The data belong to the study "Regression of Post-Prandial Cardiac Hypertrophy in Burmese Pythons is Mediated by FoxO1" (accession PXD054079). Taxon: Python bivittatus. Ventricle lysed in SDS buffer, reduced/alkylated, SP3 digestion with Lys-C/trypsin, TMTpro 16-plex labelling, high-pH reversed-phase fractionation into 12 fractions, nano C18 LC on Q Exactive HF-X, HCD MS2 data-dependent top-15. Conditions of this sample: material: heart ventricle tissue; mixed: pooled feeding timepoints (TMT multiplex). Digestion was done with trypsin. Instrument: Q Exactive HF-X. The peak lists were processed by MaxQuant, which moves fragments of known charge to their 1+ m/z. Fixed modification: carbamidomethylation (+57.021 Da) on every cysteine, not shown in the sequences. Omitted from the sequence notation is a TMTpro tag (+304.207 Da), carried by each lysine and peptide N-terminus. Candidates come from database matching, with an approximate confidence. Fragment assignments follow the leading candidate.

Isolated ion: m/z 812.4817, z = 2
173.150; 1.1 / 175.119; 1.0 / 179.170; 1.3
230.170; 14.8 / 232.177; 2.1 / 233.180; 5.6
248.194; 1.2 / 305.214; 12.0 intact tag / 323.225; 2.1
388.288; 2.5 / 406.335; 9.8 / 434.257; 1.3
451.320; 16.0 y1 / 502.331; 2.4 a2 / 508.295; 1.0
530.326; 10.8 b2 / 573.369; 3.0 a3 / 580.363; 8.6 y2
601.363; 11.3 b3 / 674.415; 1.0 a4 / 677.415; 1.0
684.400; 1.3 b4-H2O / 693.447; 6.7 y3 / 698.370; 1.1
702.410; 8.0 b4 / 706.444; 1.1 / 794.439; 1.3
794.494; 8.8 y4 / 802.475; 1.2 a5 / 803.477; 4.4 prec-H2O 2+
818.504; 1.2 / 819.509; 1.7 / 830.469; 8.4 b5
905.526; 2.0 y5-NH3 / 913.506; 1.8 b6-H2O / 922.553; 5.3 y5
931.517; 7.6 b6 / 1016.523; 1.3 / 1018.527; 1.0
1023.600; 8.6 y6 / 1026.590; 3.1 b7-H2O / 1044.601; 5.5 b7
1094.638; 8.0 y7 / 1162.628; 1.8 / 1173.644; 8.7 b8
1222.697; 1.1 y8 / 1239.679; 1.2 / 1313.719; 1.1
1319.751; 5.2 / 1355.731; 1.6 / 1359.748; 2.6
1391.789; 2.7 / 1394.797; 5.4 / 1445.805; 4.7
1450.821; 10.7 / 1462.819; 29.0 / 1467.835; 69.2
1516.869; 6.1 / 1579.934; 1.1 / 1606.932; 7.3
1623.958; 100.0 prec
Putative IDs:
1. PQATQTLEK: 99%
PTMs: only the fixed ones
Formula: C59[13C]14H124N14[15N]4O22
Calculated monoisotopic mass: 1622.9489 Da
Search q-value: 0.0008
Protein match: Pleckstrin homology domain-containing family A member 7 isoform X1 (PLEKHA7, A0A9F5N3U3)
Location: 146-154
Organism: Python bivittatus
Residues whose order the peaks leave open: none